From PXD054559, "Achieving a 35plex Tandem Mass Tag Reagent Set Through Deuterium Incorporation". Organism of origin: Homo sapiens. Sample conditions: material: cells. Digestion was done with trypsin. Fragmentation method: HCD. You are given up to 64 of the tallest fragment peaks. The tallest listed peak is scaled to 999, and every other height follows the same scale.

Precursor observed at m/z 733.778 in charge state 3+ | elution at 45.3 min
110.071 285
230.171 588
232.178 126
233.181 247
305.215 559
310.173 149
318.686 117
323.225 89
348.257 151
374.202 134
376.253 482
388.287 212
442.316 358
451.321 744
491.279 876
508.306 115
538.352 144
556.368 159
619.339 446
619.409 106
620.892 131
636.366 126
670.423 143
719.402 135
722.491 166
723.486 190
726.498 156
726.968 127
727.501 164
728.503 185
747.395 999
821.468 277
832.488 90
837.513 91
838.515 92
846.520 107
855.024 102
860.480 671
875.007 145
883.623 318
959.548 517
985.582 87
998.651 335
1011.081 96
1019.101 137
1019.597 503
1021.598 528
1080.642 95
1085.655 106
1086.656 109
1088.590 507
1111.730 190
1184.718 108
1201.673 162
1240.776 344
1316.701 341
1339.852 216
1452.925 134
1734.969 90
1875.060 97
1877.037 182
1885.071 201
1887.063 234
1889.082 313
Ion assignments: 451.32 y1+ +K[TMTpro], 883.62 y2+ +K[TMTpro], 442.32 y2++, 998.65 y3+ +D, 1111.73 y4+ +I, 556.37 y4++, 1240.78 y5+ +E, 620.89 y5++, 1339.85 y6+ +V, 670.42 y6++, 1452.93 y7+ +L, 726.97 y7++, 855.02 y9++ +QQ, 376.25 b1+ +[TMTpro]-A, 491.28 b2+ +D, 619.34 b3+ +Q, 747.40 b4+ +Q, 860.48 b5+ +L, 959.55 b6+ +V, 1088.59 b7+ +E, 1201.67 b8+ +I, 1316.70 b9+ +D, 875.01 b10++ +K[TMTpro], 846.52 y9-NH3++, 348.26 a1+, 719.40 a4+, 832.49 a5+, 305.22 whole tag
Proposed sequence: [TMTpro]-ADQQLVEIDK[TMTpro]K[TMTpro]
Certainty: 0.99
Not ruled out: none close
Calculated mass: 2198.3092 Da
Bonds covered: 10 of 10
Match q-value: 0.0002
Protein's organism: Homo sapiens
Precursor neutral mass: 2198.312 Da